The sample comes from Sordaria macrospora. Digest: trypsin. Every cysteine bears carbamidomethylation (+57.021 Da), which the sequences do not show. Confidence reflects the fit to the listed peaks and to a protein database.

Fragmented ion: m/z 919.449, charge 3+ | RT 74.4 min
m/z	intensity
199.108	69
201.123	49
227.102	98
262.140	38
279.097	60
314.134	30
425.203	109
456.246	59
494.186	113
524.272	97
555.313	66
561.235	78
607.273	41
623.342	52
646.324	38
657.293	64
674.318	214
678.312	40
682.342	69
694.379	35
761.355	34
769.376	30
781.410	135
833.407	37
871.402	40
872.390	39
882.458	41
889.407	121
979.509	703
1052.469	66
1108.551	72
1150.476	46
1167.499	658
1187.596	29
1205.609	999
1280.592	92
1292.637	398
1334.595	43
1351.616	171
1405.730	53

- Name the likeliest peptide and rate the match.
  LANM(ox)DISQYDIALSPEPTSAVVYDK
Confidence: confident

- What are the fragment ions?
  int(PT)	199.108
int(IS)	201.123
int(PE)	227.102
y2	262.140
int(YD)	279.097
int(SPE)	314.134
y3	425.203
int(PTSAV)	456.246
int(SQYD)	494.186
y4	524.272
int(PTSAVV)	555.313
b5	561.235
y5	623.342
a6	646.324
b6-NH3	657.293
b6	674.318
y6	694.379
b7	761.355
y7	781.410
b8-H2O	871.402
b8-NH3	872.390
y8	882.458
b8	889.407
y9	979.509
b9	1052.469
y10	1108.551
b10-NH3	1150.476
b10	1167.499
y11-H2O	1187.596
y11	1205.609
b11	1280.592
y12	1292.637
b12-NH3	1334.595
b12	1351.616
y13	1405.730

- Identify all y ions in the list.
  y2, y3, y4, y5, y6, y7, y8, y9, y10, y11, y12 and y13.

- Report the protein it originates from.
  Piwi domain-containing protein (SMACR_08605, A0A8S8ZP79), residues 58 to 82.

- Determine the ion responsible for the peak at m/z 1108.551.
  The ion observed at m/z 1108.551 is y10. It represents the last 10 residues (EPTSAVVYDK), charge 1+.